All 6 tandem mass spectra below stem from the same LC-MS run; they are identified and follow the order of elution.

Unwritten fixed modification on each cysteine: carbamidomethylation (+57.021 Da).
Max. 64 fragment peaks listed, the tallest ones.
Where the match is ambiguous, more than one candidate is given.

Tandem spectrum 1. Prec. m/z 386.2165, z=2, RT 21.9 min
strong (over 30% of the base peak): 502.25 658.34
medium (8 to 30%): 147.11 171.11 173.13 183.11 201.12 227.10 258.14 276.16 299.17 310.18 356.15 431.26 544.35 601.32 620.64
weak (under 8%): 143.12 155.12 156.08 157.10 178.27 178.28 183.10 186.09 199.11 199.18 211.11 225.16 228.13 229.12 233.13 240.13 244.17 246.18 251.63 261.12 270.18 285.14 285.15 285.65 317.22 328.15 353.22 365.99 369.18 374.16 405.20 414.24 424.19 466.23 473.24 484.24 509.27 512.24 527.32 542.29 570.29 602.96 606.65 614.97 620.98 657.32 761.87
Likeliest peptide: LGVPEEK, near certain
Monoisotopic mass: 770.4174 Da
Matched intensity: 51%
Observed mass: 770.418 Da
Order not shown by the fragments: none
Identified fragments: 147.11: y1, 276.16: y2, 405.20: y3, 502.25: y4, 251.63: y4++, 601.32: y5, 658.34: y6, 171.11: b2, 270.18: b3, 258.14: y2-H2O, 484.24: y4-H2O, 143.12: a2, 157.10: internal GV, 199.11: internal PE-CO, 227.10: internal PE, 356.15: internal PEE

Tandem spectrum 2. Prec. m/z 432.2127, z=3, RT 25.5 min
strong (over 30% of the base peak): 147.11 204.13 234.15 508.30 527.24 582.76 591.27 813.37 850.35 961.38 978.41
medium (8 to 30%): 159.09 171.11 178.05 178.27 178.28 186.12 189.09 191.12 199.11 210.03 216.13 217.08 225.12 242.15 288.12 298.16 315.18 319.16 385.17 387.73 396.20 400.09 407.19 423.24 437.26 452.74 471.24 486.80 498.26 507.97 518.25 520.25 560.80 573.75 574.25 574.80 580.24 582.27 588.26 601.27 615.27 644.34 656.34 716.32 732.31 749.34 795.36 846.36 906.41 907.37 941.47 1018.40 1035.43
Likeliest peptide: IQFDRAMNDGK, near certain
Monoisotopic mass: 1293.6136 Da
Matched intensity: 35%
Observed mass: 1293.616 Da
Order not shown by the fragments: R5-N8
Identified fragments: 147.11: y1, 204.13: y2, 319.16: y3, 396.20: y7++, 906.41: y8, 527.24: y9++, 591.27: y10++, 242.15: b2, 186.12: y2-H2O, 582.27: y10-H2O++, 582.76: y10-NH3++, 225.12: b2-NH3

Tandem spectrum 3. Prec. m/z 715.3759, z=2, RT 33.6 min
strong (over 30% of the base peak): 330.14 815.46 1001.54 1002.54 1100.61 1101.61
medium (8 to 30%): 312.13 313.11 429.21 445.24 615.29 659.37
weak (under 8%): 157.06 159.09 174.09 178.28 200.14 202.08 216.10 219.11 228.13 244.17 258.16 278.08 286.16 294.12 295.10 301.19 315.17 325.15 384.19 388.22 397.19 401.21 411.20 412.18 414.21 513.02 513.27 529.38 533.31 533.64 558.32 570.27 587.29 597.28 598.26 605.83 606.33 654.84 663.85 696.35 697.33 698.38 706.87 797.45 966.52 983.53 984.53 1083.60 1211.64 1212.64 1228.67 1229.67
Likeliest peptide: NSQVWVGTIGSGPK, near certain
Monoisotopic mass: 1428.7361 Da
Matched intensity: 93%
Observed mass: 1428.737 Da
Order not shown by the fragments: N1-S2, V6-G7, P13-K14
Identified fragments: 244.17: y2, 301.19: y3, 388.22: y4, 445.24: y5, 558.32: y6, 659.37: y7, 815.46: y9, 1001.54: y10, 1100.61: y11, 1228.67: y12, 202.08: b2, 330.14: b3, 429.21: b4, 615.29: b5, 698.38: y8-H2O, 797.45: y9-H2O, 983.53: y10-H2O, 1211.64: y12-NH3, 605.83: y12-H2O++, 312.13: b3-H2O, 313.11: b3-NH3, 411.20: b4-H2O, 412.18: b4-NH3, 597.28: b5-H2O, 598.26: b5-NH3, 696.35: b6-H2O, 697.33: b6-NH3, 174.09: a2, 401.21: a4, 587.29: a5, 200.14: internal QV-CO, 216.10: internal SQ, 228.13: internal QV, 258.16: internal VW-CO, 286.16: internal VW, 315.17: internal SQV, 414.21: internal QVW, 159.09: W immonium, 606.33: y12-H2O++ isotope, 984.53: y10-H2O isotope, 1002.54: y10 isotope, 1101.61: y11 isotope, 1212.64: y12-NH3 isotope, 1229.67: y12 isotope

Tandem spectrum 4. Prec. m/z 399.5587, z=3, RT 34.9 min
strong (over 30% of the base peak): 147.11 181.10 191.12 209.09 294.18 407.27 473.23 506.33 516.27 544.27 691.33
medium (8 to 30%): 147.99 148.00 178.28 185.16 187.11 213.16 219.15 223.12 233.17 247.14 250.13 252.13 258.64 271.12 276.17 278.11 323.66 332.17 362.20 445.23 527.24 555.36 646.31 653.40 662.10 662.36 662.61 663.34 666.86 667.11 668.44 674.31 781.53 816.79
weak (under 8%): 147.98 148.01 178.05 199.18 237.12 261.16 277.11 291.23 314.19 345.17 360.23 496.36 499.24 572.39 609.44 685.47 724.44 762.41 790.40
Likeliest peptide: MRGQAFVIFK, near certain
Monoisotopic mass: 1195.6536 Da
Matched intensity: 49%
Observed mass: 1195.654 Da
Order not shown by the fragments: M1-G3
Identified fragments: 147.11: y1, 294.18: y2, 407.27: y3, 506.33: y4, 653.40: y5, 724.44: y6, 345.17: b3, 473.23: b4, 237.12: b4++, 544.27: b5, 691.33: b6, 790.40: b7, 276.17: y2-H2O, 271.12: b2-NH3, 527.24: b5-NH3, 674.31: b6-NH3, 445.23: a4, 516.27: a5, 663.34: a6, 762.41: a7, 360.23: internal FVI

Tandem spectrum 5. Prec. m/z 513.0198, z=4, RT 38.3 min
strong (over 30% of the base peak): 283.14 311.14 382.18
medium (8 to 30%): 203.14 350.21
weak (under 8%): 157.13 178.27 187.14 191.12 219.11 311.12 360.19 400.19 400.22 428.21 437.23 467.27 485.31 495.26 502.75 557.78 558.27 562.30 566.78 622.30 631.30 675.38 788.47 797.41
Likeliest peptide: YRLELLEQMAEQQRNK, very likely
Monoisotopic mass: 2048.0473 Da
Matched intensity: 7%
Observed mass: 2048.050 Da
Order not shown by the fragments: Y1-E4, A10-K16
Identified fragments: 437.23: y7++, 502.75: y8++, 566.78: y9++, 631.30: y10++, 562.30: b4, 675.38: b5, 788.47: b6, 557.78: y9-H2O++, 558.27: y9-NH3++, 622.30: y10-H2O++

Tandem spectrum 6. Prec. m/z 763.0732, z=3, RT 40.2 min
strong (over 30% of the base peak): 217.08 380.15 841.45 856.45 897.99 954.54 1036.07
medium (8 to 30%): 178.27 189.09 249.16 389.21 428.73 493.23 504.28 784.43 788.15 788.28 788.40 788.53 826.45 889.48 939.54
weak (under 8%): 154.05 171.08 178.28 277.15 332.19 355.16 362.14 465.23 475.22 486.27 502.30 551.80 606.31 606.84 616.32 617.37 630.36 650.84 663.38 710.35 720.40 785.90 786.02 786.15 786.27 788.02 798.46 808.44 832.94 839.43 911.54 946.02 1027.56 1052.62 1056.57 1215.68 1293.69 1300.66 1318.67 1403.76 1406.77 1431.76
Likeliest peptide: SEYLLNQNLRSIPEQLGGQK, near certain
Monoisotopic mass: 2286.1968 Da
Matched intensity: 75%
Observed mass: 2286.198 Da
Order not shown by the fragments: S1-E2, P13-E14, G18-K20
Identified fragments: 332.19: y3, 389.21: y4, 502.30: y5, 630.36: y6, 856.45: y8, 428.73: y8++, 1056.57: y10, 606.84: y11++, 663.38: y12++, 720.40: y13++, 784.43: y14++, 841.45: y15++, 897.99: y16++, 954.54: y17++, 1036.07: y18++, 217.08: b2, 380.15: b3, 493.23: b4, 606.31: b5, 616.32: b10++, 1318.67: b11, 1431.76: b12, 839.43: y8-NH3, 832.94: y15-NH3++, 889.48: y16-NH3++, 946.02: y17-NH3++, 1027.56: y18-NH3++, 362.14: b3-H2O, 475.22: b4-H2O, 1300.66: b11-H2O, 650.84: b11-H2O++, 189.09: a2, 465.23: a4, 1403.76: a12, 249.16: internal YL-CO, 277.15: internal YL, 355.16: internal PEQ, 504.28: internal YLLN

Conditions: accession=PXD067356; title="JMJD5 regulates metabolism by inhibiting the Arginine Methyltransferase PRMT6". The study's record names Homo sapiens and Mus musculus. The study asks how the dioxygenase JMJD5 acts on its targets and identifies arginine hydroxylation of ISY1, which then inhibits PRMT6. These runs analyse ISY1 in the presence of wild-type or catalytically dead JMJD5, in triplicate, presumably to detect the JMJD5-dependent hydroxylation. Recorded for this sample: genotype: JMJD5 wild type. Enzymatic digestion was performed using trypsin. Run on Orbitrap Fusion Lumos, fragmented with HCD.